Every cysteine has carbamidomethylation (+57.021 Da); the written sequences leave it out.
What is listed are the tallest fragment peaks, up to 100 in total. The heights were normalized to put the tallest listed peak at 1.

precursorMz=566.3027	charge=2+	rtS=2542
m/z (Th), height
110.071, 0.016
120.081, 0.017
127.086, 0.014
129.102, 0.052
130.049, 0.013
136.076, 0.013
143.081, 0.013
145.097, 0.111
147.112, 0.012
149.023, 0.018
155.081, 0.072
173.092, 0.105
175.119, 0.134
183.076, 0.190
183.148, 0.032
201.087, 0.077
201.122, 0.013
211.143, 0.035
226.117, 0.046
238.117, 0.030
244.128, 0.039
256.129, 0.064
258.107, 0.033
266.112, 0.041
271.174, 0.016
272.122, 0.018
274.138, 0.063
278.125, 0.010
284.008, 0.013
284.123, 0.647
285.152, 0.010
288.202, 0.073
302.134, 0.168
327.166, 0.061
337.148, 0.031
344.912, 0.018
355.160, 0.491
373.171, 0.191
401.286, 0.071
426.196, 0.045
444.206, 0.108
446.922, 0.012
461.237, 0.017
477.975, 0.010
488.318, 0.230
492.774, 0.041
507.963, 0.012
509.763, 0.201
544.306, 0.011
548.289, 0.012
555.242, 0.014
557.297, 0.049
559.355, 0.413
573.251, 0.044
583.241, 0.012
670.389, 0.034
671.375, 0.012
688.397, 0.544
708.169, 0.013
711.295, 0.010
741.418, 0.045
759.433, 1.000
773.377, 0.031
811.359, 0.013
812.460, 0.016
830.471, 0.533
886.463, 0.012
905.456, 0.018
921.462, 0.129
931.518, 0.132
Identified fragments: y1 +R 175.119, y2 +L 288.202, y3 +L 401.286, y4 +S 488.318, y5 +A 559.355, y6 +E 688.397, y7 +A 759.433, y8 +A 830.471, y9 +T 931.518, b1 +(+42.01)-S 130.049, b2 +A 201.087, b3 +T 302.134, b4 +A 373.171, b5 +A 444.206, b6 +E 573.251, y2-17 271.174, y6-18 670.389, y6-17 671.375, y7-18 741.418, y8-18 812.460, y10-18^2 492.774, b2-18 183.076, b3-18 284.123, b4-18 355.160, b5-18 426.196, b6-18 555.242, a2 173.092, a3 274.138, prec-18^2 557.297, internal AA 143.081, internal SL 201.122, internal ATA-18 226.117, internal ATA 244.128, internal AAE 272.122
Putative IDs:
1. (+42.01)-SATAAEASLLR [99%]
Modified residues: acetylation on the N-terminus | Chemical formula: C47H82N14O18 | Calculated mass: 1130.5932 Da | Source protein: Lck-interacting transmembrane adapter 1 (LIME1, Q9H400) | Protein positions: 54-64 | Taxon: Homo sapiens | Measured neutral mass: 1130.591 Da

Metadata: Sample origin: Homo sapiens. Precursor fragmentation: HCD.